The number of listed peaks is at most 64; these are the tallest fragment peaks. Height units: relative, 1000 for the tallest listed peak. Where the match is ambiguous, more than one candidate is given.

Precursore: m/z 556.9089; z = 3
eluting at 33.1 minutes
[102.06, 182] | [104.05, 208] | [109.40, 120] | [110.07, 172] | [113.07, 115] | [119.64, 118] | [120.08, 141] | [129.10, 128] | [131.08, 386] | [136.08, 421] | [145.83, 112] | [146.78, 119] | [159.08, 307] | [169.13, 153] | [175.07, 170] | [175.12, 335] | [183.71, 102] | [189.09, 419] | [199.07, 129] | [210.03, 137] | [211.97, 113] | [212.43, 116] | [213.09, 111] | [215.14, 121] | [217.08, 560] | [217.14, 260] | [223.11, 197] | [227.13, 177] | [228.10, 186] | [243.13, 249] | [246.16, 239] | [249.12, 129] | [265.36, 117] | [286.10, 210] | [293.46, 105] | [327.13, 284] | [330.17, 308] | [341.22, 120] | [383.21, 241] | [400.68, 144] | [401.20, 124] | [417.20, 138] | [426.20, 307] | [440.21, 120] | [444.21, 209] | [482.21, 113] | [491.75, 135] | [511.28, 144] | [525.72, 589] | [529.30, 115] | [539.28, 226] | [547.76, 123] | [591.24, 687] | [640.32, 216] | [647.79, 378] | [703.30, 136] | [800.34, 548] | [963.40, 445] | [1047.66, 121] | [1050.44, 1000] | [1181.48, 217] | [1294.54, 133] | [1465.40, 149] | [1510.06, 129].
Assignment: ASSELMSYC(cam)EQHAR
Confidence in the match: high, 99%
Modifications: carbamidomethylation on C9
Mass error: +1.0 ppm
Backbone bonds with an ion: 11 of 13
Protein match: Guanine nucleotide-binding protein subunit gamma (GNG7, A0A287AHC5)
Precursor neutral mass: 1667.705 Da
Fragment ions: 102.06: imm. E | 104.05: imm. M | 110.07: imm. H | 131.08: a2 | 136.08: imm. Y | 159.08: b2 | 175.07: int(SS) | 175.12: y1 | 189.09: int(SE-CO) | 199.07: int(SE-H2O) | 215.14: int(EL-CO) | 217.08: int(SE) | 228.10: b3-H2O | 243.13: int(EL) | 246.16: y2 | 330.17: int(SEL) | 383.21: y3 | 400.68: y6²⁺ | 417.20: int(SSEL) | 482.21: y7²⁺ | 511.28: y4 | 525.72: y8²⁺ | 591.24: y9²⁺ | 640.32: y5 | 647.79: y10²⁺ | 703.30: y11-H2O²⁺ | 800.34: y6 | 963.40: y7 | 1050.44: y8 | 1181.48: y9

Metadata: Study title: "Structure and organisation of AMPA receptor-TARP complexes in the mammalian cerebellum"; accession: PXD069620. The sample was sourced from Sus scrofa domesticus. Proteolysis was carried out with trypsin. MS2 spectra: HCD, acquired on Q Exactive Plus.